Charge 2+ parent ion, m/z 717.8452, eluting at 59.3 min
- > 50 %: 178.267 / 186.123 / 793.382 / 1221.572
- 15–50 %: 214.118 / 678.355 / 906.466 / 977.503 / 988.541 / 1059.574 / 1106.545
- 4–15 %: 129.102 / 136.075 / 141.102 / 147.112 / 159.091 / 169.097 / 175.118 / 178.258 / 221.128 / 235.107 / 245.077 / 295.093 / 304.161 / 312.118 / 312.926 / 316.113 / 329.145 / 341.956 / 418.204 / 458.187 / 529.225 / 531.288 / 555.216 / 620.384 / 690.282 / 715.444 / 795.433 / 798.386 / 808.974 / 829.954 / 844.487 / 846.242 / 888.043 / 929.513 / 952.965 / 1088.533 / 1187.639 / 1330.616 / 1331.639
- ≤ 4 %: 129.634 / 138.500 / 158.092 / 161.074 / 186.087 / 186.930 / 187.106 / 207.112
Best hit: NVDEAIDFINER
Estimated confidence: near certain, 99%
PTMs: none
Formula: C61H95N17O23
Mass error: -2.0 ppm
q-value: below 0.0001
Neutral mass: 1433.676 Da
Residues whose order the peaks leave open: N1-V2
Assigned peaks:
1221.57,y10
186.12,a2
793.38,y6
678.36,y5
906.47,y7
977.50,y8
214.12,b2
1106.55,y9
175.12,y1
329.15,b3
316.11,internal-DEA
529.23,b5
245.08,internal-DE
418.20,y3
312.12,b3-NH3
458.19,b4
531.29,y4
304.16,y2
1088.53,y9-H2O
158.09,y1-NH3

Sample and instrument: Baboons were injected in the striatum with small or large alpha-synuclein proteopathic seeds purified from Parkinson's disease brains to study prion-like spreading in primates. Proteomics of the putamen (local) and entorhinal cortex (distant) was performed to assess temporal and spatial responses to seed injection. The sample: organism: Papio (baboon). Proteolytic enzyme: trypsin. Run on Orbitrap Fusion Lumos, fragmented with HCD.